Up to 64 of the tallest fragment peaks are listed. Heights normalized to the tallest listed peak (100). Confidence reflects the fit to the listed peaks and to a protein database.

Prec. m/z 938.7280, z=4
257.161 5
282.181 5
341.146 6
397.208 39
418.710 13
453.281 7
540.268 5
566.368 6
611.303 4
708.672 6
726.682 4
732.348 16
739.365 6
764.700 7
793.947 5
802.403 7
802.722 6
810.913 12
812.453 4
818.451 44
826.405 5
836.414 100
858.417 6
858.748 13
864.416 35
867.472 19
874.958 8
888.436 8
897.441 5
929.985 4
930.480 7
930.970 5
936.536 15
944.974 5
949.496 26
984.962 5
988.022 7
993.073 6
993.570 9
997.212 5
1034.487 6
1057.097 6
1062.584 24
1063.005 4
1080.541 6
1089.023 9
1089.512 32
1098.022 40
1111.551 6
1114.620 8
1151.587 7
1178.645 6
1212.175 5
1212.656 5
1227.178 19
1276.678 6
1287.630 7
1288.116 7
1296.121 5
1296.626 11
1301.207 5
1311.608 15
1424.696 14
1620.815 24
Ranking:
- QDLPKDCFIIYQGHHGDVGAPIADVILPGAAYTEK 90%
Mods: none; Theoretical neutral mass: 3750.8716 Da; Matched intensity: 52%; Backbone bonds with an ion: 12 of 34; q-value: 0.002; Organism: Homo sapiens; Precursor neutral mass: 3750.883 Da
Assignments:
257.161 5 ?
282.181 5 int(API)
341.146 6 ?
397.208 39 int(PIAD)
418.710 13 y(8)^2
453.281 7 ?
540.268 5 y(4)
566.368 6 ?
611.303 4 y(5)
708.672 6 b(19)^3
726.682 4 ?
732.348 16 b(20)^3
739.365 6 y(7)
764.700 7 b(21)^3
793.947 5 ?
802.403 7 b(22)^3
802.722 6 ?
810.913 12 ?
812.453 4 ?
818.451 44 ?
826.405 5 ?
836.414 100 y(8)
858.417 6 ?
858.748 13 ?
864.416 35 b(24)^3
867.472 19 ?
874.958 8 ?
888.436 8 ?
897.441 5 b(25)^3
929.985 4 ?
930.480 7 ?
930.970 5 ?
936.536 15 ?
944.974 5 ?
949.496 26 y(9)
984.962 5 ?
988.022 7 ?
993.073 6 ?
993.570 9 ?
997.212 5 ?
1034.487 6 ?
1057.097 6 ?
1062.584 24 y(10)
1063.005 4 ?
1080.541 6 ?
1089.023 9 b(20)-18^2
1089.512 32 b(20)-17^2
1098.022 40 b(20)^2
1111.551 6 ?
1114.620 8 ?
1151.587 7 ?
1178.645 6 ?
1212.175 5 ?
1212.656 5 ?
1227.178 19 ?
1276.678 6 y(12)
1287.630 7 ?
1288.116 7 ?
1296.121 5 b(24)^2
1296.626 11 b(24)^2+i
1301.207 5 ?
1311.608 15 ?
1424.696 14 ?
1620.815 24 ?

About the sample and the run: Species listed for the study: Homo sapiens and Mus musculus. Protein cleavage by trypsin. MS used: Q Exactive.